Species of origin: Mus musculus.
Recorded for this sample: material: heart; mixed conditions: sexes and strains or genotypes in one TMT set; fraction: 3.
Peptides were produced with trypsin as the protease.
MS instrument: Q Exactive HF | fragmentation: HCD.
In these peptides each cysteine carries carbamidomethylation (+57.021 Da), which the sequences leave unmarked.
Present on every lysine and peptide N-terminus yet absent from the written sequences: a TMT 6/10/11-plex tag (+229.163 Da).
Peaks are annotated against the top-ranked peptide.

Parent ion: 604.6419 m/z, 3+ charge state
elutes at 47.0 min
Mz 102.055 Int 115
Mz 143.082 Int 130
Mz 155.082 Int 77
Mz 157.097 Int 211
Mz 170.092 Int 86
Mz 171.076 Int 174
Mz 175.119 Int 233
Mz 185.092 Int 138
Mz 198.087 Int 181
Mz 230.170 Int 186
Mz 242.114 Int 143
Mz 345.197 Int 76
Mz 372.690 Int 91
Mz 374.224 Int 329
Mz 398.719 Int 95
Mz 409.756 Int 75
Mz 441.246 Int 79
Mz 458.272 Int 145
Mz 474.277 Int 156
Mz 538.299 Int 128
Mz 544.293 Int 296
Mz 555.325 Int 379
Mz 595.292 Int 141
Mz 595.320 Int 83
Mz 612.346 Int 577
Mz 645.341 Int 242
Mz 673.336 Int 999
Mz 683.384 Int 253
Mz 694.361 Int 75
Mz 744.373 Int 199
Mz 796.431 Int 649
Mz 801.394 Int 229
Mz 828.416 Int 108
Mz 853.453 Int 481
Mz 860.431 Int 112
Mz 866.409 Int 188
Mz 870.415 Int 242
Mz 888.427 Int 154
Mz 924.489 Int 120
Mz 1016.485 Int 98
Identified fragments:
y1 +R: 175.119
y4 +P(+15.99)GL: 458.272
y5 +P: 555.325
y6 +G: 612.346
y7 +A: 683.384
y8 +P(+15.99): 796.431
y8²⁺: 398.719
y9 +G: 853.453
y10 +A: 924.489
b2 +GS: 374.224
b4 +P(+15.99)G: 544.293
b5 +E: 673.336
b6 +A: 744.373
b7 +G: 801.394
b8 +S: 888.427
b10 +AG: 1016.485
y4-NH3: 441.246
y5-NH3: 538.299
y6-NH3: 595.320
b8-H2O: 870.415
a5: 645.341
a8: 860.431
int P(+15.99)G-CO: 143.082
int GP: 155.082
int P(+15.99)A-CO: 157.097
int P(+15.99)G: 171.076
int P(+15.99)A: 185.092
int AGP(+15.99): 242.114
imm. E: 102.055
whole tag: 230.170
Interpretation: GSP(+15.99)GEAGSAGP(+15.99)AGPP(+15.99)GLR (favoured)